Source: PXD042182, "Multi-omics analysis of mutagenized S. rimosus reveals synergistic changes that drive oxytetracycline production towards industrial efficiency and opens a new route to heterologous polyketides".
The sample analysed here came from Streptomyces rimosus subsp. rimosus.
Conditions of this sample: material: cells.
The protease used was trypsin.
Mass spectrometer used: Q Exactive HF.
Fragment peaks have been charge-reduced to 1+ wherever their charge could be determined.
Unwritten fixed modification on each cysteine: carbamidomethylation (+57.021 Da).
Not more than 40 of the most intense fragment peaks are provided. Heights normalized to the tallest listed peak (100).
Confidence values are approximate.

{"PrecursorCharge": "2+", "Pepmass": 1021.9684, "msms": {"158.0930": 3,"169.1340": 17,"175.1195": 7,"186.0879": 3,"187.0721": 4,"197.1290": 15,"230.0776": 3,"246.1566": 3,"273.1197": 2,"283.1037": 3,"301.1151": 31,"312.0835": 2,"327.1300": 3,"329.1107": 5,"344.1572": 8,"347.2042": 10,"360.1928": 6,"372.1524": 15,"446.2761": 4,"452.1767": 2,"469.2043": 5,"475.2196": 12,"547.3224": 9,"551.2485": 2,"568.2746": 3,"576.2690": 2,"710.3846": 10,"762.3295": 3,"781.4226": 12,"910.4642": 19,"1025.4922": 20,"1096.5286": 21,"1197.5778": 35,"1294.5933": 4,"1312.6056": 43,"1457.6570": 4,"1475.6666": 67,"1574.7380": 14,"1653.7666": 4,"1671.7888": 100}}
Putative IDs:
* ADNAPVYDTADEAYTVTAR, 0.99
Formula: C87H131N23O34; Explained intensity: 97%; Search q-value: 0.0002; Protein: Beta-hexosaminidase (exo I1, A0ABY3YZZ6); Taxon: Streptomyces rimosus
Interpreted peaks: y1 175.1195; y2 246.1566; y3 347.2042; y4 446.2761; y5 547.3224; y6 710.3846; y7 781.4226; y8 910.4642; y9 1025.4922; y10 1096.5286; y11 1197.5778; y12 1312.6056; y13 1475.6666; y14 1574.7380; y15 1671.7888; b2 187.0721; b3 301.1151; b4 372.1524; b5 469.2043; b6 568.2746; y1-NH3 158.0930; y12-H2O 1294.5933; y13-H2O 1457.6570; y15-H2O 1653.7666; b3-H2O 283.1037; b5-NH3 452.1767; b6-NH3 551.2485; a3 273.1197; a4 344.1572; internal-PV-CO 169.1340; internal-NA 186.0879; internal-PV 197.1290; internal-DN 230.0776; internal-PVY 360.1928; internal-PVYD 475.2196; internal-PVYDT 576.2690